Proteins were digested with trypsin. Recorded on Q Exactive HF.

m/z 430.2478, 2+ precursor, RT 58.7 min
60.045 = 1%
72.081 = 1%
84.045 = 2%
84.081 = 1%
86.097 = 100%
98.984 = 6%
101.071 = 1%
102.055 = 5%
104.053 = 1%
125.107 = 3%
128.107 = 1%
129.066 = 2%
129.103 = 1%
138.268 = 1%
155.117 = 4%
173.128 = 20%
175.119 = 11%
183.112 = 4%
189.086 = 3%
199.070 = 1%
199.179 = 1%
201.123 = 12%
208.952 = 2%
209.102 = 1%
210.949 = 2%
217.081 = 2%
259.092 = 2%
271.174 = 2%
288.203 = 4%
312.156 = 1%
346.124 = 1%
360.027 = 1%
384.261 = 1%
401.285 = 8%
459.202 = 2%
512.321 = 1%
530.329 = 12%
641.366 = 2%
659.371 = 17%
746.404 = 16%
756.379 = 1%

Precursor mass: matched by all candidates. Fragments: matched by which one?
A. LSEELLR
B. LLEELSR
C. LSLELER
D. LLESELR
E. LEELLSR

A fits best.

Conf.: 0.99
Annotated peaks: 60.045 [Imm-S], 84.045 [Imm-E-H2O], 86.097 [Imm-L/I], 102.055 [Imm-E], 173.128 [a2], 175.119 [y1], 183.112 [b2-H2O], 189.086 [SE-CO internal], 199.070 [SE-H2O internal], 201.123 [b2], 217.081 [SE internal], 259.092 [EE internal], 271.174 [y2-NH3], 288.203 [y2], 312.156 [b3-H2O], 346.124 [SEE internal], 384.261 [y3-NH3], 401.285 [y3], 512.321 [y4-H2O], 530.329 [y4], 641.366 [y5-H2O], 659.371 [y5], 746.404 [y6]